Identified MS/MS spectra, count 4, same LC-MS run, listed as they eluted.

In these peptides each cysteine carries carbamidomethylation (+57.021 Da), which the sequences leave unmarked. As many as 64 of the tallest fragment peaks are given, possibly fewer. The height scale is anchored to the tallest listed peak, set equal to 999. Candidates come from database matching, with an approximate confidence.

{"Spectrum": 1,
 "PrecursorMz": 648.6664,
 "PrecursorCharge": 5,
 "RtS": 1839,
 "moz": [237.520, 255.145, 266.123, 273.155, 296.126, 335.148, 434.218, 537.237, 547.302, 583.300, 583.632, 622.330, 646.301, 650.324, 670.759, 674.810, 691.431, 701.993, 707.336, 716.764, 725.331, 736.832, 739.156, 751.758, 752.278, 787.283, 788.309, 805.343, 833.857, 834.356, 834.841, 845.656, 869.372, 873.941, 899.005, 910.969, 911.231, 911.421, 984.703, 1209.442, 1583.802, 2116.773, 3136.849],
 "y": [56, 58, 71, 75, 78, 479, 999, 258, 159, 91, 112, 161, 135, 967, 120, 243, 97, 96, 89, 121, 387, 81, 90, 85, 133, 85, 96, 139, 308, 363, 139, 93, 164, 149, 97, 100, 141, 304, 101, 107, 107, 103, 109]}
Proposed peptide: GKSPSDCCHNQCAAGCTGPRESDCLVCR
Match confidence: strong, 90%
Modified residues: only the fixed ones
Calculated mass: 3238.2889 Da
Intensity explained: 49%
From protein: Epidermal growth factor receptor (EGFR, P00533)
Precursor neutral mass: 3238.296 Da
Identified fragments: 255.145 [b3-H2O+], 273.155 [b3+], 335.148 [y2+], 434.218 [y3+], 537.237 [y13+++], 547.302 [y4+], 646.301 [y10++], 674.810 [y11++], 707.336 [y5+], 725.331 [y12++], 805.343 [y13++], 833.857 [y14++], 834.356 [y14++ 13C], 869.372 [y15++]

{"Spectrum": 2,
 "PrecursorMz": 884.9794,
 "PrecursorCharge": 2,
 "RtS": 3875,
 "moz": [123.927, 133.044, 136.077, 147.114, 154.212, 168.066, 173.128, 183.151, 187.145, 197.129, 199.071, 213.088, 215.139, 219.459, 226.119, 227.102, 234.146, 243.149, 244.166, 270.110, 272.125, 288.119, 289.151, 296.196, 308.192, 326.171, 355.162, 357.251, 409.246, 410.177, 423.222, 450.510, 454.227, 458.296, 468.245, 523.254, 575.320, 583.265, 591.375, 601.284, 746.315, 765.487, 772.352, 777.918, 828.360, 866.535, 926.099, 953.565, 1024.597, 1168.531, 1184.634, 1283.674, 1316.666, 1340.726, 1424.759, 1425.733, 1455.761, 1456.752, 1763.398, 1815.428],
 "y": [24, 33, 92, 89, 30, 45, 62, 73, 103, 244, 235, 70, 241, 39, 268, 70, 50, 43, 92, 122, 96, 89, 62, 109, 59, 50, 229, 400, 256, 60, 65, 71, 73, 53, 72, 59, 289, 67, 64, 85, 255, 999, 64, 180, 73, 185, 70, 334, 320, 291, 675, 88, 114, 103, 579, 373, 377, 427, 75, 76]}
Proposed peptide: LTVN(deam)GVCASTPPLTPIK
Match confidence: very strong, 99%
Modified residues: deamidation on N4
Calculated mass: 1767.9441 Da
Intensity explained: 53%
From protein: ERBB receptor feedback inhibitor 1 (ERRFI1, Q9UJM3)
Precursor neutral mass: 1767.944 Da
Identified fragments: 133.044 [imm C(cam)], 147.114 [y1+], 187.145 [a2+], 197.129 [b2-H2O+], 215.139 [b2+], 272.125 [internal VN(deam)G], 296.196 [b3-H2O+], 357.251 [y3+], 409.246 [internal TPPL], 458.296 [y4+], 468.245 [b5-H2O+], 765.487 [y7+], 777.918 [y15++], 866.535 [y8+], 953.565 [y9+], 1024.597 [y10+], 1184.634 [y11+], 1340.726 [y13+], 1455.761 [y14+], 1456.752 [y14+ 13C]

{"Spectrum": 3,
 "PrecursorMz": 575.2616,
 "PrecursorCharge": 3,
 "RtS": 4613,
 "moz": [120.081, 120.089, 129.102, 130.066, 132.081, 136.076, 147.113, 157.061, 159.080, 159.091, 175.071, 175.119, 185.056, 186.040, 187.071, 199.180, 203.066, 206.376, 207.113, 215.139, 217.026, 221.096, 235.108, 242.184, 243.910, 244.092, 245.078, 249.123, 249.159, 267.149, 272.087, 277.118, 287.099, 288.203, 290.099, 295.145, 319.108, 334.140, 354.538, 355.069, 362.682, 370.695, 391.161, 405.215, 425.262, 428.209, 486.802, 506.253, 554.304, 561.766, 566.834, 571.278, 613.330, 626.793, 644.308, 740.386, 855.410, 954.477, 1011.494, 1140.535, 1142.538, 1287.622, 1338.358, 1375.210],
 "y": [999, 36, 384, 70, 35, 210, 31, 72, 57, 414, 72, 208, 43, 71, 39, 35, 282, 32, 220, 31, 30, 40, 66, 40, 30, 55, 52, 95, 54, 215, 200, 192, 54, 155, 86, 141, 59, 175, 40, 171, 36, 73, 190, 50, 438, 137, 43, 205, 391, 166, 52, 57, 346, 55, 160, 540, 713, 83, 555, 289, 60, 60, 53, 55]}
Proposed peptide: SN(deam)SFFEGVDWEHIR
Match confidence: very strong, 99%
Modified residues: deamidation on N2
Calculated mass: 1722.7638 Da
Intensity explained: 74%
From protein: Serine/threonine-protein kinase 38 (STK38, Q15208)
Precursor neutral mass: 1722.763 Da
Identified fragments: 120.081 [imm F], 159.091 [imm W], 175.071 [a2+], 175.119 [y1+], 185.056 [b2-H2O+], 186.040 [b2-NH3+], 187.071 [internal EG], 203.066 [b2+], 207.113 [internal SF-CO], 235.108 [internal SF], 249.123 [internal FE-CO], 267.149 [internal FF-CO], 272.087 [b3-H2O+], 277.118 [internal FE], 288.203 [y2+], 290.099 [b3+], 295.145 [internal FF], 334.140 [internal FEG], 370.695 [y5++], 425.262 [y3+], 428.209 [y6++], 506.253 [y8++], 554.304 [y4+], 561.766 [y9-H2O++], 644.308 [y10++], 740.386 [y5+], 855.410 [y6+], 954.477 [y7+], 1011.494 [y8+], 1140.535 [y9+], 1287.622 [y10+]

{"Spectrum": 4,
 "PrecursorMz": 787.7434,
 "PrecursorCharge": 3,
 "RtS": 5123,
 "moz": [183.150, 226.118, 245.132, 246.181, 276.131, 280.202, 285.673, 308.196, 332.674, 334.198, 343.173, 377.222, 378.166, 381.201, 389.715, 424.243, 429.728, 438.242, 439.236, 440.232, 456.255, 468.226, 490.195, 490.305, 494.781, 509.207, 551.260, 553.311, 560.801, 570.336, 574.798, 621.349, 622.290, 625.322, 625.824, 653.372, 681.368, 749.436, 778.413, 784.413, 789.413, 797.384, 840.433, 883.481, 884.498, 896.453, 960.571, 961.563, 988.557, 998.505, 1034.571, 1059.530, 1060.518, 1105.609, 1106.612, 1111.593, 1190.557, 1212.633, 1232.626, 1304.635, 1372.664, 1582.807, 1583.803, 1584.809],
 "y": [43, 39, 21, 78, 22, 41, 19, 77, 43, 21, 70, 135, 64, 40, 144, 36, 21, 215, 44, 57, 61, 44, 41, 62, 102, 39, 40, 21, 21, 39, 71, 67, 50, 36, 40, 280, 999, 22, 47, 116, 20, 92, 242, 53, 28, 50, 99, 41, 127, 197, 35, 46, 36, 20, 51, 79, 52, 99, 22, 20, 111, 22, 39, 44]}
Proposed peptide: GERLPQPPICTIDVYMIMVK selected as M+1
Match confidence: strong, 90%
Modified residues: only the fixed ones
Calculated mass: 2359.2102 Da
Intensity explained: 80%
Precursor neutral mass: 2360.208 Da (M+1 peak)
Identified fragments: 226.118 [internal PQ], 245.132 [internal MI], 246.181 [y2+], 308.196 [internal PPI], 332.674 [b6-NH3++], 343.173 [b3+], 377.222 [y3+], 378.166 [internal DVY], 381.201 [b7-NH3++], 389.715 [b7++], 429.728 [b8-NH3++], 438.242 [b8++], 439.236 [b4-NH3+], 456.255 [b4+], 468.226 [internal PPIC], 490.195 [internal CTID], 490.305 [y4+], 494.781 [b9++], 509.207 [internal DVYM], 553.311 [b5+], 574.798 [b10++], 621.349 [y5+], 625.322 [b11++], 625.824 [b11++ 13C], 653.372 [a6+], 681.368 [b6+], 778.413 [b7+], 784.413 [y6+], 840.433 [y14++], 883.481 [y7+], 988.557 [b9+], 998.505 [y8+], 1111.593 [y9+], 1212.633 [y10+], 1232.626 [b11-NH3+], 1372.664 [y11+], 1582.807 [y13+], 1583.803 [y13+ 13C], 1584.809 [y13+ 13C2]

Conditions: Derived from Homo sapiens. Sample conditions: material: cells; treatment: EGF; extract: EGFR immunoprecipitate; method: AP-MS, Q Exactive. Digestion: trypsin. The fragmentation method was HCD.